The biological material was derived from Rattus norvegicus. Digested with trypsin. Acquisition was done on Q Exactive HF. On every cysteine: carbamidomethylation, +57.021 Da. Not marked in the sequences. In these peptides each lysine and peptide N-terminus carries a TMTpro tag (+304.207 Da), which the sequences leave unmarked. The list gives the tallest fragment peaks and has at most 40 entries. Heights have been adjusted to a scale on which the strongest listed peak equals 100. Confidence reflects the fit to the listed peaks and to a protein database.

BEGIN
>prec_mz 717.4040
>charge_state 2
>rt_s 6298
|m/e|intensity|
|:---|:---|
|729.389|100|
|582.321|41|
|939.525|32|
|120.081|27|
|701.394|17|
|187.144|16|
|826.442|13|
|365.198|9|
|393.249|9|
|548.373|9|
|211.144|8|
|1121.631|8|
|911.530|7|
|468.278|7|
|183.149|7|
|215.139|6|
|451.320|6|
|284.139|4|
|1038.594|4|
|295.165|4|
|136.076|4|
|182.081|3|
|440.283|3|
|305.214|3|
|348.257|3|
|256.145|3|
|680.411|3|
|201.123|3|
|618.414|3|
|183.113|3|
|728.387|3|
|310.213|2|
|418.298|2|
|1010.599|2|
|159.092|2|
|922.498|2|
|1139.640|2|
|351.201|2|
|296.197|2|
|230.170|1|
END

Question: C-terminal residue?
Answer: Tyrosine (Y)

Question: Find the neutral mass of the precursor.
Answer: 1432.793 Da, obtained as 2 × (m/z − 1.00728).

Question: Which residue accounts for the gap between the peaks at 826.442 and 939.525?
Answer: Gap: 113.083 | Match: leucine or isoleucine (L/I) | Residue mass: 113.084

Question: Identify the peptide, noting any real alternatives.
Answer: YNFPLVTLY
Reliability: 99%
Alternative assignments: none found

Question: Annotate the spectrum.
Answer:
- Imm-F, 120.081
- Imm-Y, 136.076
- y1, 182.081
- int VT-H2O, 183.113
- int PL-CO, 183.149
- int TL-CO, 187.144
- int VT, 201.123
- int PL, 211.144
- int TL, 215.139
- y2, 295.165
- tag ion, 305.214
- int PLV, 310.213
- a1, 440.283
- b1, 468.278
- b2, 582.321
- a3, 701.394
- b3, 729.389
- b4, 826.442
- a5, 911.530
- b5-NH3, 922.498
- b5, 939.525
- a6, 1010.599
- b6, 1038.594
- b7-H2O, 1121.631
- b7, 1139.640

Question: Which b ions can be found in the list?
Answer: b1, b2, b3, b4, b5, b6 and b7.

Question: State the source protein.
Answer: Long-chain-fatty-acid--CoA ligase 4 (Acsl4, O35547), residues 173 to 181.

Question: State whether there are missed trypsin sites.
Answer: None were missed.